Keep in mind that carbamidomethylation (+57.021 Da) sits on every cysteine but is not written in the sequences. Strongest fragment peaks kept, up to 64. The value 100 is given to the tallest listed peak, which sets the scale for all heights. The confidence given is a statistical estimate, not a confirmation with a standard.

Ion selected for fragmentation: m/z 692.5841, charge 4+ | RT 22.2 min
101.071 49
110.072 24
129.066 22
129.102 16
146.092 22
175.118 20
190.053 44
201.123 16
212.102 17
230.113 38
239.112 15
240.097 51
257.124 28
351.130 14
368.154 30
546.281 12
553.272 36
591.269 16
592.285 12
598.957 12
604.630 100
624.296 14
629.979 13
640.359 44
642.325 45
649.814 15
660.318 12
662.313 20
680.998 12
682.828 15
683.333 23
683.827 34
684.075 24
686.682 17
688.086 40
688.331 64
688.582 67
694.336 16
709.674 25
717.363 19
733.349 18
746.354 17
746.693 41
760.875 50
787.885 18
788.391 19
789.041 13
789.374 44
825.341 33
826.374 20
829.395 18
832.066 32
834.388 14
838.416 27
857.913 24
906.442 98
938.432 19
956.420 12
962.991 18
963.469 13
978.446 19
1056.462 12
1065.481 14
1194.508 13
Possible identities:
* QQQQQSDLPGHSSYLHERPTTSSR - fairly confident
Formula: C114H179N39O42; Error: +0.1 ppm; Explained intensity: 51%; Cleavages seen: 9 of 23; Protein match: Ataxin-3-like protein (ATXN3L, Q9H3M9); Protein positions: 296-319; Precursor neutral mass: 2766.307 Da; Order taken from the database: S6-D7, S13-S23
Interpreted peaks: a1 101.071 | immonium H 110.072 | y1 175.118 | b2-H2O 239.112 | b2-NH3 240.097 | b2 257.124 | b3-NH3 368.154 | y14+++ 553.272 | y16+++ 604.630 | b11++ 624.296 | y17+++ 642.325 | p-H2O++++ 688.086 | p-NH3++++ 688.331 | p-NH3++++ iso1 688.582 | y19+++ 709.674 | y12++ 717.363 | y13++ 760.875 | b7-H2O 825.341 | y15++ 857.913 | y16++ 906.442 | b8-H2O 938.432 | y17++ 962.991

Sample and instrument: Biological source: Homo sapiens. enzyme=trypsin. Fragmentation mode: HCD.